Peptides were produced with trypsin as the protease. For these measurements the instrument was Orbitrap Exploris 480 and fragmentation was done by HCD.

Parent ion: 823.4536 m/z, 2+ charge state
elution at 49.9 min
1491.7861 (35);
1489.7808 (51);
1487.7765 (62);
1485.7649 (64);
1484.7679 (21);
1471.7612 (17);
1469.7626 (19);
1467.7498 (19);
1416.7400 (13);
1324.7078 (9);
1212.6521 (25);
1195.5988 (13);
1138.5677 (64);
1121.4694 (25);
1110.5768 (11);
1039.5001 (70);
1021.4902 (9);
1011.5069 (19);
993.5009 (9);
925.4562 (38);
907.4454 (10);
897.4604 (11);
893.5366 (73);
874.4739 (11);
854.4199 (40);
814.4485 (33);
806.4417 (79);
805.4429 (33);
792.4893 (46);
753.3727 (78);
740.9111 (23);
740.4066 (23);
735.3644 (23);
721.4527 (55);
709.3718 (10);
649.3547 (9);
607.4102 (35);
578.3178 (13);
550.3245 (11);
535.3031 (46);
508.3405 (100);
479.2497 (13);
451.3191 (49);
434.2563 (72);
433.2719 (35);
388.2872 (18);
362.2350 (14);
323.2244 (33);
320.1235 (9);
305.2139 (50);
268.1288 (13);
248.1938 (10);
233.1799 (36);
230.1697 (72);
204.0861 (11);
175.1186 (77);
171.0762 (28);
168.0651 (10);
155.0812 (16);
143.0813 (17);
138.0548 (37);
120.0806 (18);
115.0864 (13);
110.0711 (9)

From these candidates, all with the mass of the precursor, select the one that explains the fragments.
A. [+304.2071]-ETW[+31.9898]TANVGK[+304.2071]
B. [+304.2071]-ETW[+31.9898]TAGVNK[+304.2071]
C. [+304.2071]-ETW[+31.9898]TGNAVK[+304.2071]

Result: A, [+304.2071]-ETW[+31.9898]TANVGK[+304.2071]. Ion matches (b and y): 15 for A, 11 for B and 9 for C.

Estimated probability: 90%
Assignments: 508.34 [y2] | 753.37 [b3] | 893.54 [y6] | 434.26 [b1] | 1039.50 [b6] | 1138.57 [b7] | 721.45 [y4] | 305.21 [tag ion] | 451.32 [y1] | 792.49 [y5] | 535.30 [b2] | 854.42 [b4] | 925.46 [b5] | 607.41 [y3] | 814.45 [precursor-18^2] | 1212.65 [y8] | 735.36 [b3-18] | 1011.51 [a6] | 1195.60 [b8] | 1110.58 [a7] | 897.46 [a5] | 907.45 [b5-18] | 1021.49 [b6-18] | 320.12 [internal-TW[+31.9898]]